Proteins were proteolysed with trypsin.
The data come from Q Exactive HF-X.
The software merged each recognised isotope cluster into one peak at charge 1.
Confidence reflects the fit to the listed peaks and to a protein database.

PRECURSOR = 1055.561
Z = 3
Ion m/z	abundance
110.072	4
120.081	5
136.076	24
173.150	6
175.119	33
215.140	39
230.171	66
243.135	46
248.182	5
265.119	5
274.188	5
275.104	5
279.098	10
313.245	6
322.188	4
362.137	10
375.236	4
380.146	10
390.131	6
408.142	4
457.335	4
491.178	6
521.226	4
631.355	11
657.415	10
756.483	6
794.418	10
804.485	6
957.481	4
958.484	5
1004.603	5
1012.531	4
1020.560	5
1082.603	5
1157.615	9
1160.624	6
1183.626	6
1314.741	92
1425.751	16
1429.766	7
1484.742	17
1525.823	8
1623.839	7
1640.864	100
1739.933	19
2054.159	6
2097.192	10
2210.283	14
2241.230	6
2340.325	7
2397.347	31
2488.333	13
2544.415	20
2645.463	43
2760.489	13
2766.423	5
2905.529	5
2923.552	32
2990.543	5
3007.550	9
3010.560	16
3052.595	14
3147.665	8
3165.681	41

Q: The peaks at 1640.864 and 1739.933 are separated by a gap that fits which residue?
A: The gap equals 99.069 and corresponds to valine (V), which has a residue mass of 99.068.

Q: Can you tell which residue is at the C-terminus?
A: The residue is arginine (R).

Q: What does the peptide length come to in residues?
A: The peptide has 23 residues.

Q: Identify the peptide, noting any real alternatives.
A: IEYDTFGELK[TMT6plex]VPNDK[TMT6plex]YYGAQTVR 0.99

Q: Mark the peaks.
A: 1640.864 is y12; 1314.741 is y9; 230.171 is tag ion; 243.135 is b2; 215.140 is a2; 175.119 is y1; 136.076 is immonium Y; 1739.933 is y13; 1425.751 is b10; 2210.283 is y15; 631.355 is y6; 2097.192 is y14; 362.137 is internal-YDT-H2O; 657.415 is internal-GELK[TMT6plex]; 794.418 is y7; 279.098 is internal-YD; 380.146 is internal-YDT; 1623.839 is y12-NH3; 1429.766 is y10; 390.131 is internal-EYD-H2O; 2990.543 is b22; 958.484 is y8 13C; 2905.529 is y21-NH3; 120.081 is immonium F; 274.188 is y2; 521.226 is b4; 375.236 is y3; 408.142 is internal-EYD; 457.335 is internal-K[TMT6plex]V; 957.481 is y8

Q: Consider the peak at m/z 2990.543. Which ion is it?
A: The m/z 2990.543 peak is b22, meaning the first 22 residues (IEYDTFGELKVPNDKYYGAQTV), charge 1+.

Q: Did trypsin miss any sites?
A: 2 missed: after K10 and K15.

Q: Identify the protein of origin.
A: Fumarate hydratase, mitochondrial (FH, P07954), residues 52 to 74.

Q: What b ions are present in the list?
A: b2, b4, b10 and b22.